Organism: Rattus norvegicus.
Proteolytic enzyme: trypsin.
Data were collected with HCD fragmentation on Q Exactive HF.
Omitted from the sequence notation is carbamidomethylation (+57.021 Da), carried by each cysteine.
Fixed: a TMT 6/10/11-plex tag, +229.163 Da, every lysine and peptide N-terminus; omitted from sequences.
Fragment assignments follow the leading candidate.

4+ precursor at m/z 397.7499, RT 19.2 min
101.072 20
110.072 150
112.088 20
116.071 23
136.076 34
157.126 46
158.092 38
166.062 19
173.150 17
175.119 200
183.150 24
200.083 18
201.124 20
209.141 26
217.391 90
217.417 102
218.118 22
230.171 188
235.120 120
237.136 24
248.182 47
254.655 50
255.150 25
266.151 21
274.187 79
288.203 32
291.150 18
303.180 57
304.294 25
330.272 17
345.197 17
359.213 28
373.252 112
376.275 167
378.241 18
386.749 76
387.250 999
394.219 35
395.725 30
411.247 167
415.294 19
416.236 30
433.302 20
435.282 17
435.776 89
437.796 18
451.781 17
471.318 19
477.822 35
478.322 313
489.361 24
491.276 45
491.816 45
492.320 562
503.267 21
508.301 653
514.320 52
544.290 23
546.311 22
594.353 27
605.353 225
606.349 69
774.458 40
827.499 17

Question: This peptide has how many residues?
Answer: It has 10 residues.

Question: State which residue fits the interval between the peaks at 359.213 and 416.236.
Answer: The observed gap, 57.023, agrees with the residue mass of glycine (G), 57.021.

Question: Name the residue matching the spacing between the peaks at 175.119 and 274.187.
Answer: The residue mass of valine (V) is 99.068, which matches the gap of 99.068.

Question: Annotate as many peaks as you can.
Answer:
175.119: y1 +R
274.187: y2 +V
411.247: y3 +H
508.301: y4 +P
254.655: y4^2
605.353: y5 +P
303.180: y5^2
359.213: b1 +E
416.236: b2 +G
387.250: b3^2 +K
435.776: b4^2 +P
492.320: b5^2 +L
158.092: y1-NH3
394.219: y3-NH3
491.276: y4-NH3
378.241: b3-H2O^2
209.141: int HV-CO
235.120: int PH
237.136: int HV
110.072: imm. H
112.088: imm. R-NH3
230.171: intact tag

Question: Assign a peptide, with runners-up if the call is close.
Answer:
- EGKPLPPHVR, secure

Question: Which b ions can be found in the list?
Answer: b1, b2, b3, b4 and b5.

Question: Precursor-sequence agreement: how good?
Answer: Error +2.7 ppm vs. calculated m/z 397.7488.